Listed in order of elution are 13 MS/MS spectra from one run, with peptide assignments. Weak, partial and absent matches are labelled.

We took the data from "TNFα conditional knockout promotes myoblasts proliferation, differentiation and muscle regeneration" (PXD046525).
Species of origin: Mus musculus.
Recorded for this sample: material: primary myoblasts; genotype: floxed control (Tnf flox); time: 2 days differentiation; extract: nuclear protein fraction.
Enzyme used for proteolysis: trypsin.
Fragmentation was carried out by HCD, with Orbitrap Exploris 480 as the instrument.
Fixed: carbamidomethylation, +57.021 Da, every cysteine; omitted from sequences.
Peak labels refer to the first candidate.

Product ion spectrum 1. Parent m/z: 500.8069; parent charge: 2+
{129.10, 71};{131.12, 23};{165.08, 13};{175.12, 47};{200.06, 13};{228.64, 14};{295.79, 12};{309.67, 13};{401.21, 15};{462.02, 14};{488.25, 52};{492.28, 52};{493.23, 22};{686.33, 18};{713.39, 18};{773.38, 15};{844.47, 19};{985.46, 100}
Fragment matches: none made
Top hit: unknown

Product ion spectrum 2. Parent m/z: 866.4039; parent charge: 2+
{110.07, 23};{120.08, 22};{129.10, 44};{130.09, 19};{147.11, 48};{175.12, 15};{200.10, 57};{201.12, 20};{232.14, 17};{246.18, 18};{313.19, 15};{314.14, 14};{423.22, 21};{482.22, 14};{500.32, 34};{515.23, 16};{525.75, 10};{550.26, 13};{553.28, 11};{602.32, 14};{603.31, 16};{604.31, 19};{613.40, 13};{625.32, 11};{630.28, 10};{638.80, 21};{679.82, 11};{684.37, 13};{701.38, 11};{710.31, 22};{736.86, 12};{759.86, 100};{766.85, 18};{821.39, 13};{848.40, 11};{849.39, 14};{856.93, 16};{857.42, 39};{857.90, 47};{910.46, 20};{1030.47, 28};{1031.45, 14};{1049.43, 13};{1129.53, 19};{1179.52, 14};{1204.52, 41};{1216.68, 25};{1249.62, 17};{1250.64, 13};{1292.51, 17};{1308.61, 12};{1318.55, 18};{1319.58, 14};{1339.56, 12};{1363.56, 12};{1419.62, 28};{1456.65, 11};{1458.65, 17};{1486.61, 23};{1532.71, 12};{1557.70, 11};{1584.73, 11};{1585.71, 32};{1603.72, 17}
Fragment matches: none made
Top hit: unknown
Seems to contain ions of: KSSGEIVYCGQVFEK [z=2] - y1 147.11; y3 423.22; b6 602.32; b7 701.38; y8 1030.47; y9 1129.53; b14 1584.73

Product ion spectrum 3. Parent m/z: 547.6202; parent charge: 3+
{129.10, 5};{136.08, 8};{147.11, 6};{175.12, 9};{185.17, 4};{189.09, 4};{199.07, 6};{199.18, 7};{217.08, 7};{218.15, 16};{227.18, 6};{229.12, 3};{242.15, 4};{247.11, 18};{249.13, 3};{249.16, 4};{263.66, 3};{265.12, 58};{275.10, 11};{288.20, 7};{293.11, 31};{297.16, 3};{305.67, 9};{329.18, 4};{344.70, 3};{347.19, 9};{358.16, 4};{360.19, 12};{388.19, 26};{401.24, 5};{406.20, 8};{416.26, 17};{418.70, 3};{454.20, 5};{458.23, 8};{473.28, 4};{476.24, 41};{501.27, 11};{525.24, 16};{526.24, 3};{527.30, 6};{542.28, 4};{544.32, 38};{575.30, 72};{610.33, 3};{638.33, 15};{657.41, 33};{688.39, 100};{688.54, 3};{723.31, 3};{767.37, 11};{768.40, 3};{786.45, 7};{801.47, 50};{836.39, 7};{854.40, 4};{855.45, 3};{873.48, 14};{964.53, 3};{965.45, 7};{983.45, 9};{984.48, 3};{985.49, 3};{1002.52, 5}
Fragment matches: none made
Top hit: not identified
Seems to contain ions of: TSHQALESELQQLR [z=3] - y1 175.12; b2 189.09; y2 288.20; y3 416.26; b4 454.20; b5 525.24; y4 544.32; b6 638.33; y5 657.41; b7 767.37; y6 786.45; b8 854.40; y7 873.48; b9 983.45; y8 1002.52

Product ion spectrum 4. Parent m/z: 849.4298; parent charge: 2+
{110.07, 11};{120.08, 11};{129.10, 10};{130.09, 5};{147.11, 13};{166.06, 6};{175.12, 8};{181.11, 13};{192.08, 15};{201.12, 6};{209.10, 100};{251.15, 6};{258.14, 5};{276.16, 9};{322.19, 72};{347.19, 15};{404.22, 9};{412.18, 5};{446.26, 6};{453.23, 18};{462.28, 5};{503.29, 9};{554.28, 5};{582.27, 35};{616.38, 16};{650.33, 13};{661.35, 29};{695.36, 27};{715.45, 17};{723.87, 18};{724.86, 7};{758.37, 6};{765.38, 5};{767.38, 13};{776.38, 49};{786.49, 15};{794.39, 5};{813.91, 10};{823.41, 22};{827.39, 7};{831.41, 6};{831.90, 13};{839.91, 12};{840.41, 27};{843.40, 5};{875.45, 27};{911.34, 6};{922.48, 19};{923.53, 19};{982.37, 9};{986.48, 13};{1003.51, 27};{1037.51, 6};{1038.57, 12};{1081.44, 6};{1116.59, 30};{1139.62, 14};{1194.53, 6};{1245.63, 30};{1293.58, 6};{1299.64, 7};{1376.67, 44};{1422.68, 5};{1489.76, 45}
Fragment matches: y1 147.11; y2 276.16; y3 347.19; y10 1003.51; y11 1116.59; b5 582.27; b6 695.36; b14 1422.68; b15 2+ 776.38; y1-H2O 129.10; y1-NH3 130.09; y2-H2O 258.14; y10-NH3 986.48; b7-NH3 765.38; b15-H2O 2+ 767.38; a5 554.28; precursor-H2O 2+ 840.41; imm(H) 110.07
Top hit: NSHRSLSGCPIAAAEK
Estimated probability: 35%
Likely also present: YSFCTDHAVLVQTR [z=2] - y1 175.12; y3 404.22; y4 503.29; y5 616.38; y6 715.45; y7 786.49; b7 911.34; b8 982.37; y9 1038.57; b9 1081.44; y10 1139.62; b10 1194.53; y11 1299.64

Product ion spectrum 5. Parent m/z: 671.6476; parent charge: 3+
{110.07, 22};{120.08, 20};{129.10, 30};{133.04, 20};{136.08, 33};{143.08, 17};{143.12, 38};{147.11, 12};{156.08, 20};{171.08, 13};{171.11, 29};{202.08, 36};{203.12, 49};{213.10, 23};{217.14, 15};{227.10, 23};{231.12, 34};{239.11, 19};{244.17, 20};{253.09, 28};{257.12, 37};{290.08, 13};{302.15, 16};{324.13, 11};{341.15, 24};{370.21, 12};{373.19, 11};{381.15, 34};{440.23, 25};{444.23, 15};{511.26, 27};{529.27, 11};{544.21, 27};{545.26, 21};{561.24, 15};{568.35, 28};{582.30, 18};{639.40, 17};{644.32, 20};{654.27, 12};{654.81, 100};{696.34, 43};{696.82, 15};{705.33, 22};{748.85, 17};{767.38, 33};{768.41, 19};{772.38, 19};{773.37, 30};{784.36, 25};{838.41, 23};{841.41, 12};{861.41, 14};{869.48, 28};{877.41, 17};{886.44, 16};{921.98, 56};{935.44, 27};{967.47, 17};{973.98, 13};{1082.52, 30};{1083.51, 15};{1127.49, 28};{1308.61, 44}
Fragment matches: none made
Top hit: no peptide assigned

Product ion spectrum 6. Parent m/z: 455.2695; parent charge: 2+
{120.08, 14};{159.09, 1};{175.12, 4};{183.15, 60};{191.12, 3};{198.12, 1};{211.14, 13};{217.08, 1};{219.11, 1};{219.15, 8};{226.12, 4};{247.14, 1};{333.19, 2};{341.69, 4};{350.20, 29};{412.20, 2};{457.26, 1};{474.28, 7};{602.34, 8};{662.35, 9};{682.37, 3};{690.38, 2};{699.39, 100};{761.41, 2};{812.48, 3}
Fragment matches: none made
Top hit: no confident match

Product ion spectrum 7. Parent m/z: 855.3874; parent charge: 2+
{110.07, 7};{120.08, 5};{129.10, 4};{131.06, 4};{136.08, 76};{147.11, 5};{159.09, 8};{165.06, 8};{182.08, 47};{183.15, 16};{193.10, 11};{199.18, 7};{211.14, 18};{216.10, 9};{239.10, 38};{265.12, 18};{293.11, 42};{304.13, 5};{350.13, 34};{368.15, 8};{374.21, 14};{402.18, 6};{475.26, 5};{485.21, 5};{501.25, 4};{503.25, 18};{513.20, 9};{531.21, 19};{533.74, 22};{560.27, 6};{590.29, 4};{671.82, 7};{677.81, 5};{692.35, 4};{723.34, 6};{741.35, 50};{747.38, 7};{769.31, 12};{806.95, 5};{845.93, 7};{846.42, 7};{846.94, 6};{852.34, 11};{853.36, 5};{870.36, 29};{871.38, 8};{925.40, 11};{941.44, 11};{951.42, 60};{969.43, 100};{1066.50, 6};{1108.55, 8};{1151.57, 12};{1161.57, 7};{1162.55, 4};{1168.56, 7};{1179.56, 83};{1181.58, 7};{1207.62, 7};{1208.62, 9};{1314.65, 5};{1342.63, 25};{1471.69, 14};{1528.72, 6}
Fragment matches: none made
Top hit: no peptide assigned

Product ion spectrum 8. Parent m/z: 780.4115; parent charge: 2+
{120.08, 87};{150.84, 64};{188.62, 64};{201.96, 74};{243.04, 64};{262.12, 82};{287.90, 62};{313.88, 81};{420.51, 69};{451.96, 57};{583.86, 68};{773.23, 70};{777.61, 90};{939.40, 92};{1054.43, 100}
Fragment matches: b2 262.12; imm(F) 120.08
Top hit: NFRRDFFVLMSK
Estimated probability: 30%

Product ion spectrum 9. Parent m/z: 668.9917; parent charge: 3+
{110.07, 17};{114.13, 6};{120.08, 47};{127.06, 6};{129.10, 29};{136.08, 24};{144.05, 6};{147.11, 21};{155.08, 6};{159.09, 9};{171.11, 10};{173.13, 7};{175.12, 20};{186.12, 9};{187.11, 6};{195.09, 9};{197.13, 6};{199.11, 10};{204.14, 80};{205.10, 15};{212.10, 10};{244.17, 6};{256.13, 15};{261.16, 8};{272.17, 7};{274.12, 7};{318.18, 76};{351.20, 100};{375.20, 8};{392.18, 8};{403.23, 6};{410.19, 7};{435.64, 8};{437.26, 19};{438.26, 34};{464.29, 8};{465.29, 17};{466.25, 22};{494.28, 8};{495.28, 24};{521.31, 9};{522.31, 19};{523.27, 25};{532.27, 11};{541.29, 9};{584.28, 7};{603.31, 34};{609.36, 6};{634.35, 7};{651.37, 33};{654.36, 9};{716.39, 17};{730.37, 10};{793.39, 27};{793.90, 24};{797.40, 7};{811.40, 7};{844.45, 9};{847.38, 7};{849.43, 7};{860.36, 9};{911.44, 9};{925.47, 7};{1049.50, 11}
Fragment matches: none made
Top hit: none found

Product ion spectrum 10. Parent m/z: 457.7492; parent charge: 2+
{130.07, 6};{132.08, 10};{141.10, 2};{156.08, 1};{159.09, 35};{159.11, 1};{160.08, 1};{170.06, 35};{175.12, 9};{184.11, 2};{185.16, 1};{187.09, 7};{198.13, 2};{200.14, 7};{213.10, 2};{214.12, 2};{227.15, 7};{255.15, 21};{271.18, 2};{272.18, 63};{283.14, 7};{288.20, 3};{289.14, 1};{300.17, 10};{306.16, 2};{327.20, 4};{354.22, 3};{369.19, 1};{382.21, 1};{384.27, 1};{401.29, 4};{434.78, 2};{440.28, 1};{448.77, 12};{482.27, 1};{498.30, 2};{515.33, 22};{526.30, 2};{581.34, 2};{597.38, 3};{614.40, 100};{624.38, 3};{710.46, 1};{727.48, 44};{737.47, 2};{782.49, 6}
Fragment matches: none made
Top hit: none found

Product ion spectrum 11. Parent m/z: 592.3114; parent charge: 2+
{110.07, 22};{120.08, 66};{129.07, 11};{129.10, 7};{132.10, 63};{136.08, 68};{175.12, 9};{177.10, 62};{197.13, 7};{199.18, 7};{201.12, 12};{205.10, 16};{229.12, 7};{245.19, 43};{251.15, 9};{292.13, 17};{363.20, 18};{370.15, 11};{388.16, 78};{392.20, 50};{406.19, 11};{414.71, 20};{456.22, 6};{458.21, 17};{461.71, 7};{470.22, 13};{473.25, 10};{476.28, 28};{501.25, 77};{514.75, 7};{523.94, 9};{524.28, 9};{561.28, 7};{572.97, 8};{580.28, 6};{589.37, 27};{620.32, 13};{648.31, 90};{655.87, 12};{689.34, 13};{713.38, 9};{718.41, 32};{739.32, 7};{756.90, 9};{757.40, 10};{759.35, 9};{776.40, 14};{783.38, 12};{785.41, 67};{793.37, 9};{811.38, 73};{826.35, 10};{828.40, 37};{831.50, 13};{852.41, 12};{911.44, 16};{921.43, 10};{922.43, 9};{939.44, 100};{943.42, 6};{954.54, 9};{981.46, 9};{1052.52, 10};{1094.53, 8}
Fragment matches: none made
Top hit: no confident match

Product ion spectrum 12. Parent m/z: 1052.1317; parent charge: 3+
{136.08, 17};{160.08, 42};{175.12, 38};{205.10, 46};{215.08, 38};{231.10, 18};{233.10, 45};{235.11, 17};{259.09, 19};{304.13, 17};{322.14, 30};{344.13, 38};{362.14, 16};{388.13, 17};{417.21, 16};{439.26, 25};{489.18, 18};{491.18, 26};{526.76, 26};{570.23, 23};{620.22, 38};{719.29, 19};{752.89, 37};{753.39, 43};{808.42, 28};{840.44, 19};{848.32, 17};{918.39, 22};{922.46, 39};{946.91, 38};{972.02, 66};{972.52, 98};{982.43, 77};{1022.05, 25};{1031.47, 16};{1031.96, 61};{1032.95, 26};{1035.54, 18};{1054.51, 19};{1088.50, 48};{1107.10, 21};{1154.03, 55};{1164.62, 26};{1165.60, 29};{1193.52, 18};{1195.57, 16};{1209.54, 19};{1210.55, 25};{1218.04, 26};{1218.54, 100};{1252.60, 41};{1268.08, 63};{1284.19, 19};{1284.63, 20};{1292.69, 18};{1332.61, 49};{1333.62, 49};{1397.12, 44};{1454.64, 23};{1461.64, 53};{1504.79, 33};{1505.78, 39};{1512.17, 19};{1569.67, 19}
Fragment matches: none made
Top hit: unassigned

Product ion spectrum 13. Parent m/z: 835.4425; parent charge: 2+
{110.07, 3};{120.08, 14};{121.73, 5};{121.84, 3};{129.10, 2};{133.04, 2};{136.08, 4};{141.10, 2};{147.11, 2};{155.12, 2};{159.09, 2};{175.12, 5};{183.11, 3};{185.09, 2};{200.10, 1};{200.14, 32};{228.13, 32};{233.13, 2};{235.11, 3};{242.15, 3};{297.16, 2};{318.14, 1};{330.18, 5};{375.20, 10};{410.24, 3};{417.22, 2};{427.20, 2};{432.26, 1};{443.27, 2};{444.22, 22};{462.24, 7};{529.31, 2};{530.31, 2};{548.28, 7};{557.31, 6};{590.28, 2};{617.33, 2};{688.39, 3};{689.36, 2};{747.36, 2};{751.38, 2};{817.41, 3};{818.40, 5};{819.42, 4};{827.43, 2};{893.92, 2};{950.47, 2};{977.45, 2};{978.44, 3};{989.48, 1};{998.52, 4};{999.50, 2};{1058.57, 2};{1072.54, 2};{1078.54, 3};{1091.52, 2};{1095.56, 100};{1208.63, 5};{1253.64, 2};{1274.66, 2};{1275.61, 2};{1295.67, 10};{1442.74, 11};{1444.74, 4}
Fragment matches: none made
Top hit: unknown